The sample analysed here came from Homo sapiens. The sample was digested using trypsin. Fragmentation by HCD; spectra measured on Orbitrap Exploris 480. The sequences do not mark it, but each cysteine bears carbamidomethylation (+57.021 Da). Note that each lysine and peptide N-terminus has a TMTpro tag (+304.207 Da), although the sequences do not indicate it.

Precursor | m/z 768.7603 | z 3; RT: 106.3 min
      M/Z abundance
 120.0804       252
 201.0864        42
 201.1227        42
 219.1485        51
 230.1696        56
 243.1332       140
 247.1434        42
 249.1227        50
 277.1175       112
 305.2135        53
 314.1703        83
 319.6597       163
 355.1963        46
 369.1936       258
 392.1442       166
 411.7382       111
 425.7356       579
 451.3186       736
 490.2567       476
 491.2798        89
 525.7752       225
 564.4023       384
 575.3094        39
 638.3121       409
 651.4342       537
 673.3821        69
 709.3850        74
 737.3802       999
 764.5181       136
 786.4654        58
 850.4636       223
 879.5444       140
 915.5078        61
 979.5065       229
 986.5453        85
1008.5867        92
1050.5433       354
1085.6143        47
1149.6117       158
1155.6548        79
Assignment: ADM(+15.99)VIEAVFEDLSLK (firm)
Modified residues: oxidation on M3
Elemental formula: C91[13C]14H172N18[15N]4O32S
Calculated monoisotopic mass: 2303.2580 Da
Error: +0.5 ppm
Intensity explained: 75%
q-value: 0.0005
From protein: Trifunctional enzyme subunit alpha, mitochondrial (HADHA, P40939)
Protein positions: 441-455
Organism: Homo sapiens
Ions assigned: 120.0804 is immonium F; 201.0864 is int(EA); 201.1227 is int(LS); 219.1485 is int(VF-CO); 243.1332 is int(IE); 247.1434 is int(VF); 249.1227 is int(FE-CO); 277.1175 is int(FE); 305.2135 is tag ion; 314.1703 is int(IEA); 392.1442 is int(FED); 451.3186 is y1; 491.2798 is b2; 564.4023 is y2; 638.3121 is b3; 651.4342 is y3; 673.3821 is b4-CH4SO; 709.3850 is a4; 737.3802 is b4; 764.5181 is y4; 786.4654 is b5-CH4SO; 850.4636 is b5; 879.5444 is y5; 915.5078 is b6-CH4SO; 979.5065 is b6; 986.5453 is b7-CH4SO; 1008.5867 is y6; 1050.5433 is b7; 1085.6143 is b8-CH4SO; 1149.6117 is b8; 1155.6548 is y7